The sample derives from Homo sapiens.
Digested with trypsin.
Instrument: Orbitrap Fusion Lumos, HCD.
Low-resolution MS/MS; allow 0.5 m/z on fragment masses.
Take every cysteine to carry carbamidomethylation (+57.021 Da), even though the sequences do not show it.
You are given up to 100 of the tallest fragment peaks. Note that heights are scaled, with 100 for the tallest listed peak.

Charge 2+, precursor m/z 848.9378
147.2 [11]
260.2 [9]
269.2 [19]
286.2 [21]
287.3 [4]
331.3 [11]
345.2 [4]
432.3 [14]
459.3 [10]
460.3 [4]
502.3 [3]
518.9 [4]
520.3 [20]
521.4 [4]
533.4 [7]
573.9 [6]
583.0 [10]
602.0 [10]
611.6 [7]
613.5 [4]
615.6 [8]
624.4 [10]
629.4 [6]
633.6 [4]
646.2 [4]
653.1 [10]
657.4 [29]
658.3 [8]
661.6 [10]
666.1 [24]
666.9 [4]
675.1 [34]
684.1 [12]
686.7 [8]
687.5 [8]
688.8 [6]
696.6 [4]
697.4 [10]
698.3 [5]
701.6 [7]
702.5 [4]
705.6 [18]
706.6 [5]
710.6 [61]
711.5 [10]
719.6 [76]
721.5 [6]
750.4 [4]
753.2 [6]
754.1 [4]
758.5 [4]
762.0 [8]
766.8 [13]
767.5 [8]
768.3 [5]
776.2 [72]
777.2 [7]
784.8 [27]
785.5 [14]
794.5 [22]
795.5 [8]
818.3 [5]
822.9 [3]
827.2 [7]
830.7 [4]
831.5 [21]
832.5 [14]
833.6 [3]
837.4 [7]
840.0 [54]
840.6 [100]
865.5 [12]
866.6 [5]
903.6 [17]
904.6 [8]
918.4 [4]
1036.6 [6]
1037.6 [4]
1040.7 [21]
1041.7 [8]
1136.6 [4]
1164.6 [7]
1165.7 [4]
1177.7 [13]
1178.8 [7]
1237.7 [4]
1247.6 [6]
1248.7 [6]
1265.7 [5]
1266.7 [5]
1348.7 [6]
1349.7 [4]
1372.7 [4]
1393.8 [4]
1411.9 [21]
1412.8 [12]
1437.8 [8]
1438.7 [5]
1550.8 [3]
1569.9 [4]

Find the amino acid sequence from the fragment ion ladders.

A precursor at m/z 848.9378 with charge 2+ means a neutral mass of 1695.861 Da.

We read the y series from the C-terminus, starting from water plus a proton (19.018):
y1 147.2: +128.2 = K/Q
y2 260.2: +113.0 = L/I
y3 331.3: +71.1 = A
y4 432.3: +101.0 = T
y5 533.4: +101.1 = T
y6 661.6: +128.2 = K/Q
y ion 903.6: +242.0 = a gap, perhaps E + L/I, or K/Q + N
y ion 1040.7: +137.1 = H
y ion 1177.7: +137.0 = H
y ion 1411.9: +234.2 = a gap, perhaps A + Y, or F + S, or H + P, or M(+15.99) + S
Delta (MH+ - last y): 285.0 = a gap, perhaps E + R, or V + W

b ladder, read from the N-terminal end, beginning with a proton (1.007):
b2 286.2: +285.2 = a gap, perhaps E + R, or V + W
b4 520.3: +234.1 = a gap, perhaps A + Y, or F + S, or H + P, or M(+15.99) + S
b5 657.4: +137.1 = H
b6 794.5: +137.1 = H
b7 865.5: +71.0 = A
b9 1036.6: +171.1 = a gap, perhaps G + N
b10 1164.6: +128.0 = K/Q
b11 1265.7: +101.1 = T
b13 1437.8: +172.1 = a gap, perhaps A + T, or D + G
What remains between the final b ion and the whole peptide (MH+, less water)? 241.1 = a gap, perhaps K/Q + L/I

From these steps alone: (285.2 Da)(234.1 Da)HHA(171.1 Da)(K/Q)TTAL(K/Q). Leu and Ile weigh the same, so both are written L.

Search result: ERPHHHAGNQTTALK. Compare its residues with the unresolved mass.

- ER: calculated 285.144, observed 285.2
- PH: calculated 234.112, observed 234.1
- GN: calculated 171.064, observed 171.1
Peptide mass: 1695.855 Da (calculated).

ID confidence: almost certain
Marked peaks: y1 = 147.2, y2 = 260.2, b2-NH3 = 269.2, b2 = 286.2, y3 = 331.3, y4 = 432.3, b4-H2O = 502.3, b4 = 520.3, b4 M+1 = 521.4, y5 = 533.4, b10++ = 583.0, a5 = 629.4, b5 = 657.4, b5 M+1 = 658.3, y6 = 661.6, b12-H2O++ = 675.1, b12++ = 684.1, b13-H2O++ = 710.6, b13++ = 719.6, y7-NH3 = 758.5, b14++ = 776.2, y14++ = 784.8, b6 = 794.5, b6 M+1 = 795.5, precursor-H2O++ = 840.0, b7 = 865.5, b7 M+1 = 866.6, y9 = 903.6, y9 M+1 = 904.6, b9 = 1036.6, b9 M+1 = 1037.6, y10 = 1040.7, y10 M+1 = 1041.7, a10 = 1136.6, b10 = 1164.6, b10 M+1 = 1165.7, y11 = 1177.7, y11 M+1 = 1178.8, a11 = 1237.7, b11-H2O = 1247.6, b11 = 1265.7, b11 M+1 = 1266.7, b12-H2O = 1348.7, y13-H2O = 1393.8, y13 = 1411.9, y13 M+1 = 1412.8, b13 = 1437.8, b13 M+1 = 1438.7